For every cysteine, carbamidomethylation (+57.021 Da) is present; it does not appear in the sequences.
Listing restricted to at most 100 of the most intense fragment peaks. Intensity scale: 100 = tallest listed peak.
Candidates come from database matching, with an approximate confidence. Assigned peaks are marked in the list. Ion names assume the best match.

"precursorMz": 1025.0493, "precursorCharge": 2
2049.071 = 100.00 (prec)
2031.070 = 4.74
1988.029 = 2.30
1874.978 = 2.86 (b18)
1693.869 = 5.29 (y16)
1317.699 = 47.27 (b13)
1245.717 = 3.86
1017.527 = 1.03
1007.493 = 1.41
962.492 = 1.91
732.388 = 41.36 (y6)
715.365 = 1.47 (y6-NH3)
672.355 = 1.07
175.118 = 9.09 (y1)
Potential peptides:
* LLEAQIATGGIIDPVHSHR plus a sodium ion in place of a proton (+21.982 Da), site not determined (40%)
Precursor neutral mass: 2048.084 Da

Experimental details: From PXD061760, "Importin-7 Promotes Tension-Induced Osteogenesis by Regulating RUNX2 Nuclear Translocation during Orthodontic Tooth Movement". The sample was taken from Rattus norvegicus. The sample: material: bone marrow mesenchymal stem cells (lysate); pull-down: IgG control; extract: immunoprecipitate. Cleavage enzyme: trypsin. The mass spectrometer was Q Exactive. Charge deconvolution was applied to those fragments whose charge was readable.